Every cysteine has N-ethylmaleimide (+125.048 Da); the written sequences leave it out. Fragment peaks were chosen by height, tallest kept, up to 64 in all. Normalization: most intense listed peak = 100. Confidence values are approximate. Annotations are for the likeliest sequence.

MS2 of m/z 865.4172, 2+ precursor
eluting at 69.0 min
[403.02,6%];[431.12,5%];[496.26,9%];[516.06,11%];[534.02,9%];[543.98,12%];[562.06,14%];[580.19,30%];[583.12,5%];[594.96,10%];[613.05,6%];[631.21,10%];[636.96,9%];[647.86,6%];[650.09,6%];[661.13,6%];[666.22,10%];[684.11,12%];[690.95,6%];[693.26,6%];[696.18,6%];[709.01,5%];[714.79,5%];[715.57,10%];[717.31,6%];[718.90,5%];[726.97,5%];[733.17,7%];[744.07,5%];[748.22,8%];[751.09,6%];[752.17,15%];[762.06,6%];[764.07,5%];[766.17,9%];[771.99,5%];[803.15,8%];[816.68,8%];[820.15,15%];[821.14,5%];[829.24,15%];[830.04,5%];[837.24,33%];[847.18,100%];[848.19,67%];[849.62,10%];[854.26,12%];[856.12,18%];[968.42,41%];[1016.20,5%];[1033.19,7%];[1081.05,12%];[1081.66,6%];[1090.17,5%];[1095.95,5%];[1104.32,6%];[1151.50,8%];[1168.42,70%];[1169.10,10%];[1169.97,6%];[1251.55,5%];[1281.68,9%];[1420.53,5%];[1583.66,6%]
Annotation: y_5 (594.96), y_6 +T (696.18), y_8 +GT (854.26), y_9 +N (968.42), y_11 +SL (1168.42), y_12 +I (1281.68), y_13^2 +F (714.79), b_5 (562.06), b_7 +SL (762.06), b_14 (1420.53), y_8-NH3 (837.24), y_11-NH3 (1151.50), b_4-H2O (431.12), b_5-H2O (543.98), b_6-H2O (631.21), b_7-H2O (744.07), b_10-H2O (1016.20), a_5 (534.02), precursor-H2O^2 (856.12)
Proposed peptide: EGDFISLNGTTGEVYK [0.99]
Modified residues: none; Monoisotopic mass: 1728.8206 Da; Mass error: -0.5 ppm; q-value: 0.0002; Stretches of unproven order: E1-D3, S6-L7, G9-T10, G12-V14, Y15-K16

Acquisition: The peptides come from proteins digested with trypsin. Instrument: Orbitrap Fusion Lumos, CID. Fragment masses are of low resolution, good to about 0.5 m/z.